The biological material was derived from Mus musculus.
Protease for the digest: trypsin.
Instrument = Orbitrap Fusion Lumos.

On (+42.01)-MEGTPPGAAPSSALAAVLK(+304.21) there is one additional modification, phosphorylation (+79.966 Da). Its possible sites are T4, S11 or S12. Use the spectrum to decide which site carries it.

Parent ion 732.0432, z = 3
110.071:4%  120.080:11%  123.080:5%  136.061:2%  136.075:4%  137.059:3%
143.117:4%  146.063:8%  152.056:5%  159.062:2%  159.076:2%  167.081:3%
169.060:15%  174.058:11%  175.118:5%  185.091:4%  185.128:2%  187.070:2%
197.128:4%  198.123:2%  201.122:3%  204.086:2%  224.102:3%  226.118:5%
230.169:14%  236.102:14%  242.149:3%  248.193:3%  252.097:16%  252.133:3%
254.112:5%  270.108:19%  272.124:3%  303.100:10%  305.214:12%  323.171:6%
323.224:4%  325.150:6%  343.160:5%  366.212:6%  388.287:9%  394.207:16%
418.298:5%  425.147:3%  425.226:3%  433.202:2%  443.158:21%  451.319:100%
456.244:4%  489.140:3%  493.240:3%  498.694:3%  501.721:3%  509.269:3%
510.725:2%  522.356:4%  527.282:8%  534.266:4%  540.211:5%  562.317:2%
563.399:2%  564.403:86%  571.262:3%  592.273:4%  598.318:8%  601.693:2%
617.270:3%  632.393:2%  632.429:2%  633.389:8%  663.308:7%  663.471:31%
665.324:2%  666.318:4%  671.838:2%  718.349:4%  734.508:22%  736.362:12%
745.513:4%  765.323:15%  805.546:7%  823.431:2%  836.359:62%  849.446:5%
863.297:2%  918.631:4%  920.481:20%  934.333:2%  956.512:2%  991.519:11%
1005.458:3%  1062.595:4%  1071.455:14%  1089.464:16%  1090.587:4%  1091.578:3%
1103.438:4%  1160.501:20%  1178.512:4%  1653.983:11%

A modification at T4 accounts for b_8 at 863.297, b_9 at 934.333 and y_15 at 1653.983, whereas one at S11 does not. b_8 at 863.297, b_9 at 934.333 and y_15 at 1653.983 can be explained by T4 but not by S12. The modification is assigned to T4: (+42.01)-MEGT(+79.97)PPGAAPSSALAAVLK(+304.21).

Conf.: 0.99
Explained peaks: y_1 451.32, y_2 564.40, b_9-98 836.36, y_3 663.47, y_4 734.51, b_4-98 443.16, int PPGAA 394.21, int EG-18 169.06, b_8-98 765.32, cleaved tag 305.21, y_15 1653.98, b_1 174.06, b_2 303.10, int PSSALA 527.28, a_1 146.06, y_5 805.55, int PPGA 323.17, int PGA 226.12, int PSS-18 254.11, int APSS 343.16, b_5-98 540.21, int PSSAL 456.24, y_6 918.63, int PS 185.09, b_13-98 1178.51, int AAV 242.15, int PSS 272.12, int PS-18 167.08, int PPG 252.13, b_8 863.30, int EG 187.07, int SA 159.08, b_9 934.33, int AL 185.13